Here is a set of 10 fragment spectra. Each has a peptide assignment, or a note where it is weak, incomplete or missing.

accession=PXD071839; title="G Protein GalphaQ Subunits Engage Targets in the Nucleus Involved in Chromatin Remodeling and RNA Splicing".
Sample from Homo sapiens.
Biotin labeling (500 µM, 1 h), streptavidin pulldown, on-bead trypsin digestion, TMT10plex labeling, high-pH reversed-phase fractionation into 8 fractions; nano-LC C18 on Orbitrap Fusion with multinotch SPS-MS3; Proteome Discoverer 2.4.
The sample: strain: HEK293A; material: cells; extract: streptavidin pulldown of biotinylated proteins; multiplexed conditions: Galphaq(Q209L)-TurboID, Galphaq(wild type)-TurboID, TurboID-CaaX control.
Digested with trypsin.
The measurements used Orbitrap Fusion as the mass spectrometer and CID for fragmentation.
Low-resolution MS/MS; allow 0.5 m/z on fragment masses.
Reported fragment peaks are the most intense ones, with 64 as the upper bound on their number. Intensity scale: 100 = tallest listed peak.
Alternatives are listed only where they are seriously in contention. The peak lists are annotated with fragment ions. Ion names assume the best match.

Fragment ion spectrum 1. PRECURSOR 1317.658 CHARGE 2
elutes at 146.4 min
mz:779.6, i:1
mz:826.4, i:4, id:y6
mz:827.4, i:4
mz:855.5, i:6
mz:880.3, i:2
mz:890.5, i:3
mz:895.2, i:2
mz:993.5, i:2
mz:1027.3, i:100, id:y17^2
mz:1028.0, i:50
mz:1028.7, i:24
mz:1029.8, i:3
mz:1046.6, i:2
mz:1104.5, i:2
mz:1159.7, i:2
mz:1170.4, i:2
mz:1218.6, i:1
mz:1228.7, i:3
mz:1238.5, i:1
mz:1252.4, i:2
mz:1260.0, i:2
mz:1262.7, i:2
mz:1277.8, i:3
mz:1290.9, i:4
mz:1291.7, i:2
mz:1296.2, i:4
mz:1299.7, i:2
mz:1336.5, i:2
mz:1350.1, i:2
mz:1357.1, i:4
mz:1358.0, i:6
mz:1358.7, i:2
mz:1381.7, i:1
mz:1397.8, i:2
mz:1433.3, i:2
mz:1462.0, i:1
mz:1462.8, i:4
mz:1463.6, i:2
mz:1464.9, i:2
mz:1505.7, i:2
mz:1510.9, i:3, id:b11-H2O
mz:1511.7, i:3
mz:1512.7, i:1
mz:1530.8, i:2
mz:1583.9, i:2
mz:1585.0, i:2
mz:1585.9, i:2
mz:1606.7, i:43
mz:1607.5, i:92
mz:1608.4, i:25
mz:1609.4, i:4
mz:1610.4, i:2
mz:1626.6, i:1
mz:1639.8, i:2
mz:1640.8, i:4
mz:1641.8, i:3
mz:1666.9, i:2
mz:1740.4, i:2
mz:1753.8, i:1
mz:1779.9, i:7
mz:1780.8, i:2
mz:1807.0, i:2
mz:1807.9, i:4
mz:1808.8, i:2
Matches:
- [+304.2071]-FQAQTLGTTYIYDFPEMFR selected as M+2	0.45
Neutral mass: 2633.301 Da (M+2 peak)

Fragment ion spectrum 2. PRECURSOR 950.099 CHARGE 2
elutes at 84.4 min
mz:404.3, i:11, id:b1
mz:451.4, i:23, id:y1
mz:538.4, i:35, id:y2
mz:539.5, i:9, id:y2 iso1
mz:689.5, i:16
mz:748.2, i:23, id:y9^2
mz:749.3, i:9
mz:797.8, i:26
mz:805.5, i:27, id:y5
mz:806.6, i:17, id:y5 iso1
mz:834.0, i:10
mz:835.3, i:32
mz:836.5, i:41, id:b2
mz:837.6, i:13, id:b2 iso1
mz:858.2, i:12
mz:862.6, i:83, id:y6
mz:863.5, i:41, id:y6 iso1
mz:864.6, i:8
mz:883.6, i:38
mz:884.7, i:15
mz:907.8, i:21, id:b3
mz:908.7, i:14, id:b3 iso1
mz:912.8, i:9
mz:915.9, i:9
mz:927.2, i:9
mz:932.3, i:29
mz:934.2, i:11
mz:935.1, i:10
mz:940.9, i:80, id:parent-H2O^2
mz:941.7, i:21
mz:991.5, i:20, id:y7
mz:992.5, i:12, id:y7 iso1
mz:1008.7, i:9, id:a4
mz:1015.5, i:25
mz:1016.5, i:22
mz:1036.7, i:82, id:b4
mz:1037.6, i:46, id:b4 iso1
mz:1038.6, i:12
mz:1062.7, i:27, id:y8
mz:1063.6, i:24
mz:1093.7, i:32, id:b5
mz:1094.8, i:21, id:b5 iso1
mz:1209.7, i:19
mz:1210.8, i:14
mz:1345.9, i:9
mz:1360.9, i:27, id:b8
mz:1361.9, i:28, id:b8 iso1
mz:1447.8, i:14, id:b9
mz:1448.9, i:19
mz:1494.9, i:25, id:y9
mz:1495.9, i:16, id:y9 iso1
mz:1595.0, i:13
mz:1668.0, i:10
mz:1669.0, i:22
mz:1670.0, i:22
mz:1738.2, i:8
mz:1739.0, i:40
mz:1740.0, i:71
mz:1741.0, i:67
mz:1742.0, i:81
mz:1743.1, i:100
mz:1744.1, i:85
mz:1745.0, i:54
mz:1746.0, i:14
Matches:
- [+304.2071]-VK[+304.2071]AEGPGLSK[+304.2071] selected as M+1	0.99
Neutral mass: 1898.183 Da (M+1 peak)

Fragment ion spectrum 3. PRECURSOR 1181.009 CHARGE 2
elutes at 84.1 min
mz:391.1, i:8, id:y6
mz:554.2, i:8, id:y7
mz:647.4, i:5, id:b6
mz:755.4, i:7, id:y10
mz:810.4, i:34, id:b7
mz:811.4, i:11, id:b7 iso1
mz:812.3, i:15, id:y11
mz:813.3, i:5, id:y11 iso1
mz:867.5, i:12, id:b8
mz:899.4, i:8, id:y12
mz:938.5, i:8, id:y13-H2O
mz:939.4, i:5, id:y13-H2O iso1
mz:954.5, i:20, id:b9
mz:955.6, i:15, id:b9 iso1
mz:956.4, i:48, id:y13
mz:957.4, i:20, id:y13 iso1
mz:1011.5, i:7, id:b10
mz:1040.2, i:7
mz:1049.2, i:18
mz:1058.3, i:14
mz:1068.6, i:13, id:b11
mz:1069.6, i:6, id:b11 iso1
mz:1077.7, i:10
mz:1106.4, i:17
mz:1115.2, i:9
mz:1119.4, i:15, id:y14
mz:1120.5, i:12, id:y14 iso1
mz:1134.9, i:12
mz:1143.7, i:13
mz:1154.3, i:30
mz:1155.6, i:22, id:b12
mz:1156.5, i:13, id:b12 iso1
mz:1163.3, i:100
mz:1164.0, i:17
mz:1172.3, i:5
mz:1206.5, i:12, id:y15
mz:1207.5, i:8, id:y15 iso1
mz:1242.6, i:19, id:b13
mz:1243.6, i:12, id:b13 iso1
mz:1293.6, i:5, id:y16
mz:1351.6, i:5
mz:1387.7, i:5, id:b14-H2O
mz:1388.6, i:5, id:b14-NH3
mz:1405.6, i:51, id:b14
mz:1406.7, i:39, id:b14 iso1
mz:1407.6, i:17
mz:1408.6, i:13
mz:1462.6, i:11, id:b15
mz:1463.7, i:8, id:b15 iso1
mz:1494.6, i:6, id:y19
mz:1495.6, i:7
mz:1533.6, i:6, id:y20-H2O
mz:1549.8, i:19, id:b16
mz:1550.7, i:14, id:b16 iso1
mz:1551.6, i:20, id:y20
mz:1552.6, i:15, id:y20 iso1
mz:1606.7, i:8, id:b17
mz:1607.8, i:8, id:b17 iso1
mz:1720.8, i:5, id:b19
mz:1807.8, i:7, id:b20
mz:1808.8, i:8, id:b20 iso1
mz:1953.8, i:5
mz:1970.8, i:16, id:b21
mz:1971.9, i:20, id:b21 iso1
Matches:
- [+304.2071]-GGGGGGYGSGGSSYGSGGGSYGSGGGG	0.99
Neutral mass: 2360.003 Da

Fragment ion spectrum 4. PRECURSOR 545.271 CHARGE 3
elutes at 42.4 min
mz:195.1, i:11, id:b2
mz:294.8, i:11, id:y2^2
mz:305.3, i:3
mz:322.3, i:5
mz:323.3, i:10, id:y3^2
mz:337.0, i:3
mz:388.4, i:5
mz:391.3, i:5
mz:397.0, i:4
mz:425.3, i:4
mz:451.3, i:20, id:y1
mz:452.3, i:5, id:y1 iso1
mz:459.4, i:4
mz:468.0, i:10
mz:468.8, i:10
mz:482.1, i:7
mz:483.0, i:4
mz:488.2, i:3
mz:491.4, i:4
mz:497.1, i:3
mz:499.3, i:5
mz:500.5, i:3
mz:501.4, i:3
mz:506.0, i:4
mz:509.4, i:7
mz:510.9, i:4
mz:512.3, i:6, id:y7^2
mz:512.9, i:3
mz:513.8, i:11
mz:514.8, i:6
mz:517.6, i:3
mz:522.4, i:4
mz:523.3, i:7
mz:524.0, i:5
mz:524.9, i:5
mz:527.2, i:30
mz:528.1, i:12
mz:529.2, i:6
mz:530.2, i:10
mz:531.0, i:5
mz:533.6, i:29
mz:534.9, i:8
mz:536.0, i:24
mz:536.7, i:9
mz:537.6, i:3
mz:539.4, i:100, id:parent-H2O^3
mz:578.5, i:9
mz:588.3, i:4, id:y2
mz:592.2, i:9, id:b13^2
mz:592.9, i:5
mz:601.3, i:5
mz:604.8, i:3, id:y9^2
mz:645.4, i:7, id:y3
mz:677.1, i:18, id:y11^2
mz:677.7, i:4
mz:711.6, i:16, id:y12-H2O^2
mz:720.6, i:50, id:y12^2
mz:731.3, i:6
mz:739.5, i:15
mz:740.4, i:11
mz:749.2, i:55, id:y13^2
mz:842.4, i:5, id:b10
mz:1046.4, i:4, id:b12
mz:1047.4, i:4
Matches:
- HGSGSGQSSGFGHK[+304.2071]	0.99
Neutral mass: 1632.791 Da

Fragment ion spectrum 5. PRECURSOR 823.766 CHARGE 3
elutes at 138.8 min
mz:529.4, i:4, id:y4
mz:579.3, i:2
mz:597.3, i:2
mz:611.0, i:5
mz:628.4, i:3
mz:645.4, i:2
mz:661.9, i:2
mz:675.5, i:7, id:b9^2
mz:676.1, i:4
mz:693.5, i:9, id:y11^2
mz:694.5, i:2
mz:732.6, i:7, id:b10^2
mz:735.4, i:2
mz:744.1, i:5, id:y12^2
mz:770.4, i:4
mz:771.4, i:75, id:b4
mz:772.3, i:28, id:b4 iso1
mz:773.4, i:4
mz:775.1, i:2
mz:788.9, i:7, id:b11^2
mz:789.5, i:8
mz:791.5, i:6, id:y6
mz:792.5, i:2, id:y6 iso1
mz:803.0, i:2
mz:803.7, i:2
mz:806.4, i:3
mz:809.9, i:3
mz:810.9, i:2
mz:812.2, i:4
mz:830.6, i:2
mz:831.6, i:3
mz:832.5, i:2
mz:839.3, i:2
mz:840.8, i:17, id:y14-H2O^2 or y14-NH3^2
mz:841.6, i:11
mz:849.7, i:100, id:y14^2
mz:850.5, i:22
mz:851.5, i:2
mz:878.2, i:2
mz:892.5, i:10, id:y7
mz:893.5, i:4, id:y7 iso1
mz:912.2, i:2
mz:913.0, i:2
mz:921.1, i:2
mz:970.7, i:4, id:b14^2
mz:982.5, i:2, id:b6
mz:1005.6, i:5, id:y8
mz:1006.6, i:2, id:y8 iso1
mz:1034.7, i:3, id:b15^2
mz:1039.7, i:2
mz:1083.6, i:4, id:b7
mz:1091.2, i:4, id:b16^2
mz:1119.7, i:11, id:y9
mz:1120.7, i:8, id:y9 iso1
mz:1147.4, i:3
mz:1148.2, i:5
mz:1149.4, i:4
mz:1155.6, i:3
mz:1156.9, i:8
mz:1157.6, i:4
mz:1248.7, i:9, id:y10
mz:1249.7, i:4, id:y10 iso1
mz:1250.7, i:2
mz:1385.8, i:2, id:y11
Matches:
- [+304.2071]-GFFDPNTHENLTYVQLLR selected as M+1	0.90
Neutral mass: 2468.276 Da (M+1 peak)

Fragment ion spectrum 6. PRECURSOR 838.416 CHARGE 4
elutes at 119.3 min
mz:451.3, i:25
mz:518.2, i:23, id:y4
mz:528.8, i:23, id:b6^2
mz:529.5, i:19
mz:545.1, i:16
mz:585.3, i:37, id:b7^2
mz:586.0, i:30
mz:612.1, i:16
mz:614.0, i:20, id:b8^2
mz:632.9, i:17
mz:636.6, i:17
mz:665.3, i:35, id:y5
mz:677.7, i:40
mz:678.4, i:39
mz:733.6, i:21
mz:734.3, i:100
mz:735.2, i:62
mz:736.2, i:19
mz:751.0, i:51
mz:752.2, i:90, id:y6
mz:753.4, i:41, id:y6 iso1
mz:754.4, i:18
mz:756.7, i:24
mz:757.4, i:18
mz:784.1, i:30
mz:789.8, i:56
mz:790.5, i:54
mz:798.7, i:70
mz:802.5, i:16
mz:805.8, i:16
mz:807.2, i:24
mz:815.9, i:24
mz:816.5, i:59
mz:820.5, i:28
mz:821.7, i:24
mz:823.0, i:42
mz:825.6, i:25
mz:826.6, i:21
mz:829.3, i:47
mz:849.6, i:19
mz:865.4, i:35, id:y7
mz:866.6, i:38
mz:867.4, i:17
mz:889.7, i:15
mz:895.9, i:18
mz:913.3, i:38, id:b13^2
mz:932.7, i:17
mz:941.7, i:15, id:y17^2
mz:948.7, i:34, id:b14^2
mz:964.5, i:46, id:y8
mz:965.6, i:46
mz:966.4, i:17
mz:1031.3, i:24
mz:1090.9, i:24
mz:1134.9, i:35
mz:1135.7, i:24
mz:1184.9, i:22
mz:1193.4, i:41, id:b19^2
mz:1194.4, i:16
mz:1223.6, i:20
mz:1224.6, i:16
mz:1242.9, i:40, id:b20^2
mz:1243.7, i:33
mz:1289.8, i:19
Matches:
- [+304.2071]-HLNEEELGQLQTQASDTSVVLSM[+15.9949]DNNR selected as M+2	0.30
- [+304.2071]-HLN[+0.9840]EEELGQLQTQASDTSVVLSM[+15.9949]DNNR selected as M+1	0.30
- [+304.2071]-HLNEEELGQLQ[+0.9840]TQASDTSVVLSM[+15.9949]DNNR selected as M+1	0.25
- [+304.2071]-HLNEEELGQ[+0.9840]LQTQASDTSVVLSM[+15.9949]DNNR selected as M+1	0.10
Either deamidation, or the instrument picked a heavier isotope.
Neutral mass: 3349.635 Da (M+2 peak)

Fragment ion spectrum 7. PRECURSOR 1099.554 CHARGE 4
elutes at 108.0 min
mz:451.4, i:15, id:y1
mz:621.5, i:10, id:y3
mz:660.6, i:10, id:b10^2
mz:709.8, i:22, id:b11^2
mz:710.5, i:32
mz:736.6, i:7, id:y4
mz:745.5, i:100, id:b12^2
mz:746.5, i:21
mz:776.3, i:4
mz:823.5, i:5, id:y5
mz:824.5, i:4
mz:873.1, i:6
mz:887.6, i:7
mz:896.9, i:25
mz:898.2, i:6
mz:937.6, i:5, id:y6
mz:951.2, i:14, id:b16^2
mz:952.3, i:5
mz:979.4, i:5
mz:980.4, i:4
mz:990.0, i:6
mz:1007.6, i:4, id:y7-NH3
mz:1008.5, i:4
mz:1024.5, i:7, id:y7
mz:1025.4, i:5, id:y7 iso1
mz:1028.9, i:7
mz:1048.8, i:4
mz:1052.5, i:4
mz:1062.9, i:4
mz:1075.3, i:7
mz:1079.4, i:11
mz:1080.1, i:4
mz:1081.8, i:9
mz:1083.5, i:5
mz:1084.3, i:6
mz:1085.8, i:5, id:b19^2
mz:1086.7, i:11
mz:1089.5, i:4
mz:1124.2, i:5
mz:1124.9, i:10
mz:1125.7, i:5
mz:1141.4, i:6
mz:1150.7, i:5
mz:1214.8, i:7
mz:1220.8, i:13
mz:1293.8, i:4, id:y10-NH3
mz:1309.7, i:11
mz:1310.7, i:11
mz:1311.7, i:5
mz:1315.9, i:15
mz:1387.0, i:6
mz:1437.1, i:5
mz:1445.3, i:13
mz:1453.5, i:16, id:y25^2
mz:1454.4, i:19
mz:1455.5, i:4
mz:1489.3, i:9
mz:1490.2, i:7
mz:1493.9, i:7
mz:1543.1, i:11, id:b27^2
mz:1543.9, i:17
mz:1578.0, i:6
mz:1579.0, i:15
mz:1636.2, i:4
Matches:
- [+304.2071]-STRPGSSDINVAPGEQGPDQEETNTLVANTSNSN[+0.9840]GLK[+304.2071] selected as M+1	0.90
Neutral mass: 4394.187 Da (M+1 peak)

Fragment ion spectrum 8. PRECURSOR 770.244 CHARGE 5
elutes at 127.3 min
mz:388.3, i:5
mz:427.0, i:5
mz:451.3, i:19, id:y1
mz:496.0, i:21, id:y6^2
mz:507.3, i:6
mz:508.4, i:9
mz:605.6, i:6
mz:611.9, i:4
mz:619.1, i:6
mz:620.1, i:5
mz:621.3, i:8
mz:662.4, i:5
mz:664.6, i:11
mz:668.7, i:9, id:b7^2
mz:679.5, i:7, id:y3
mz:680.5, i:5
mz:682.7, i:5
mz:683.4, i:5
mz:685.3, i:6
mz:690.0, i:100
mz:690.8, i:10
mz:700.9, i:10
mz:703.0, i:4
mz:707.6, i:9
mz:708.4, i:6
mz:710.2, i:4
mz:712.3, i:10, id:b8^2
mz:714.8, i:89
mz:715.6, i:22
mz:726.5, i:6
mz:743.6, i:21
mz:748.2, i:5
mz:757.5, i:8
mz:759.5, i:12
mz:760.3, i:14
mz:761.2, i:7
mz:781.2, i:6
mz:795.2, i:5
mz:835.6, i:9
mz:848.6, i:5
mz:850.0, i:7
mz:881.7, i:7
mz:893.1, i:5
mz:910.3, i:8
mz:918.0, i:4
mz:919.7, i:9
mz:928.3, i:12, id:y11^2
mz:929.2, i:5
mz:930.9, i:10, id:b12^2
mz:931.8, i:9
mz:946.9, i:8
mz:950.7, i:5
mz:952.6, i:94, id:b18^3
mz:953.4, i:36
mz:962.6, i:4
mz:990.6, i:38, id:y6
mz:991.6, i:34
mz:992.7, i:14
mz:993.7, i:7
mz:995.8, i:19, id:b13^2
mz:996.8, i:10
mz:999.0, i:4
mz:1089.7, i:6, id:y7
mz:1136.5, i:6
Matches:
- [+304.2071]-LK[+304.2071]GDVDVSLPEVEGEM[+15.9949]K[+304.2071]VPDVDIK[+304.2071] selected as M+3	0.99
Neutral mass: 3846.184 Da (M+3 peak)

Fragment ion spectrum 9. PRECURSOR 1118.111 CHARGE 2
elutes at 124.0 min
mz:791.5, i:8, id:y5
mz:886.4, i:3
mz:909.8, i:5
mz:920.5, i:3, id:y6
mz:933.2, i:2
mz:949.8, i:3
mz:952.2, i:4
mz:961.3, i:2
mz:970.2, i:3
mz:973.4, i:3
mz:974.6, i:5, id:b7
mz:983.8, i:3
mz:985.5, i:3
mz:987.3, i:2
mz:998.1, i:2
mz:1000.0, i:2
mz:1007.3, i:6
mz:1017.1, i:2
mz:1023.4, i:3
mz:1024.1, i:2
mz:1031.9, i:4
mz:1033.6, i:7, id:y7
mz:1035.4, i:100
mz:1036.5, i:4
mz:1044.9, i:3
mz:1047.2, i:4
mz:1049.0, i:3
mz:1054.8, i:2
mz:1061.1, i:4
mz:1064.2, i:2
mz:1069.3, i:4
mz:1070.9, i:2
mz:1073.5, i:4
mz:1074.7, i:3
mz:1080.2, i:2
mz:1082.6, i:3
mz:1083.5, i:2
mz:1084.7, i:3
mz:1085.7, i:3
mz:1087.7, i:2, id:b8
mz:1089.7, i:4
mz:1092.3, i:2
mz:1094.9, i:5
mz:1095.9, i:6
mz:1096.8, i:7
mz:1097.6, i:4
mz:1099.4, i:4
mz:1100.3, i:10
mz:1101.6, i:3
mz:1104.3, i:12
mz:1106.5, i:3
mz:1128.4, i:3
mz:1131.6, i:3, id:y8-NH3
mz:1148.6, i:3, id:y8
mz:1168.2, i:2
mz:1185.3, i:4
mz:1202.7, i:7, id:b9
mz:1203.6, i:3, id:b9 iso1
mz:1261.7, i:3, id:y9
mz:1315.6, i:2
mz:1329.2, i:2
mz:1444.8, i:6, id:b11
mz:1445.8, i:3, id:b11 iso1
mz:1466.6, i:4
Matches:
- [+304.2071]-VDVSGPDIDIEGPEGK[+304.2071]	0.75
Neutral mass: 2234.207 Da

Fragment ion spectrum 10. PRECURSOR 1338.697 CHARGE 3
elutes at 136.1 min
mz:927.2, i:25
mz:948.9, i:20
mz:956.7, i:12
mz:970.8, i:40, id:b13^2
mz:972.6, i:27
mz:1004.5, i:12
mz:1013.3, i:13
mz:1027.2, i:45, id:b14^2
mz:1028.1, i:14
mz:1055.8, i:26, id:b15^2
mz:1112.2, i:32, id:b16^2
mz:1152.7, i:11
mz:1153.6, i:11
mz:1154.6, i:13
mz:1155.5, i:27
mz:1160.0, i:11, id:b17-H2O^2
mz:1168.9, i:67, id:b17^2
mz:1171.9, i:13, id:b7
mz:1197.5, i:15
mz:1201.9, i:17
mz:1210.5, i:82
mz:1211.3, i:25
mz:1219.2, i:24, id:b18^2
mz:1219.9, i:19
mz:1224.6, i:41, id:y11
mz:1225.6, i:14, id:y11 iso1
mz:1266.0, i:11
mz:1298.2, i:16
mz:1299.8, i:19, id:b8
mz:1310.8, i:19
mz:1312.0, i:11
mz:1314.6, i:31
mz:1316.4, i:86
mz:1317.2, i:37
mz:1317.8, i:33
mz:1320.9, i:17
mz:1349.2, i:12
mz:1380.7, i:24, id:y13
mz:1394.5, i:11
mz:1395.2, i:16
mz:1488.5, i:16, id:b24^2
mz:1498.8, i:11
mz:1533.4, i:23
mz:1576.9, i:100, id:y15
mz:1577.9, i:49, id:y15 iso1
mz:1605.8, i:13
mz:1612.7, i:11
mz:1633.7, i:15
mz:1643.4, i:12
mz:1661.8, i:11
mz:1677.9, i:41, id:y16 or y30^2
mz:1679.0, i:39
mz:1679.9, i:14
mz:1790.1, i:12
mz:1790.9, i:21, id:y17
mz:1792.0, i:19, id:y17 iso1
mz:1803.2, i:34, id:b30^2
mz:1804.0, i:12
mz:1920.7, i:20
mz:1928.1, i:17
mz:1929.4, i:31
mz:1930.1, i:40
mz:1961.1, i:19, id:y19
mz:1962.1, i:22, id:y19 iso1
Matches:
- [+304.2071]-IQLQQQQQQSC[+57.0215]QHLGLLTPVGVGEQLSEGDYAR selected as M+1	0.85
Neutral mass: 4013.069 Da (M+1 peak)